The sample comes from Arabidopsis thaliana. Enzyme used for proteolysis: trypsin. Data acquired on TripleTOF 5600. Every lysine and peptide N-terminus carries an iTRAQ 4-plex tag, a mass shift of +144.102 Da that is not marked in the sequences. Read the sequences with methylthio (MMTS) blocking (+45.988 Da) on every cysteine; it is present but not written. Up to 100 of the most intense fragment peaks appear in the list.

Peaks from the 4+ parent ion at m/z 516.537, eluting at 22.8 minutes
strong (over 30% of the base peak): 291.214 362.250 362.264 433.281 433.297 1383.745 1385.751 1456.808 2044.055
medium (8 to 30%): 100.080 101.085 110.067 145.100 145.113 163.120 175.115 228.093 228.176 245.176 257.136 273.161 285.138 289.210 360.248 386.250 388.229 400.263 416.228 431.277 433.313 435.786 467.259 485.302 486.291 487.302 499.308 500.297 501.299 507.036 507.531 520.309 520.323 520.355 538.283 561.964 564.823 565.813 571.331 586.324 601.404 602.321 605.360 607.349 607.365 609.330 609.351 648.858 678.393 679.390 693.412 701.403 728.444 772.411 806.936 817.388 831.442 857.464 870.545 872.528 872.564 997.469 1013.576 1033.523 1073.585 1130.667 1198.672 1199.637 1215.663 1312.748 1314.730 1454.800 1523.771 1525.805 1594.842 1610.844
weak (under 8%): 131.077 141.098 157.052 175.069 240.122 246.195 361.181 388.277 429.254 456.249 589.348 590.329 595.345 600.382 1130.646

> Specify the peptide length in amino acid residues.
Residues: 16.

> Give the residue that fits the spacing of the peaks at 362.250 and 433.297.
gap=71.047; residue=alanine (A); residue mass=71.037

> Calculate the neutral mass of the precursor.
From (m/z − 1.00728) × 4 we get 2062.119 Da.

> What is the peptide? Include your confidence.
QLVKDEESPAASSAAK
Probability correct: 99%

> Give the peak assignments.
  245.176 a1
  291.214 y1
  362.250 y2
  386.250 b2
  433.297 y3
  467.259 y9(2+)
  487.302 internal VKD
  501.299 b6(2+)
  520.323 y4
  565.813 b7(2+)
  589.348 y5-18
  590.329 y5-17
  600.382 internal LVKD
  607.349 y5
  609.330 b8(2+)
  648.858 b9-18(2+)
  678.393 y6
  772.411 b12(2+)
  806.936 b13-18(2+)
  872.528 b5
  1130.646 b7
  1199.637 b8-18
  1314.730 b9
  1385.751 b10
  1456.808 b11
  1525.805 b12-18

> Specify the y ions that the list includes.
y1, y2, y3, y4, y5, y6 and y9.

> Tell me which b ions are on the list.
b2, b5, b6, b7, b8, b9, b10, b11 and b12.

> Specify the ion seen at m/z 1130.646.
The ion b7 accounts for m/z 1130.646: the first 7 residues (QLVKDEE), charge 1+.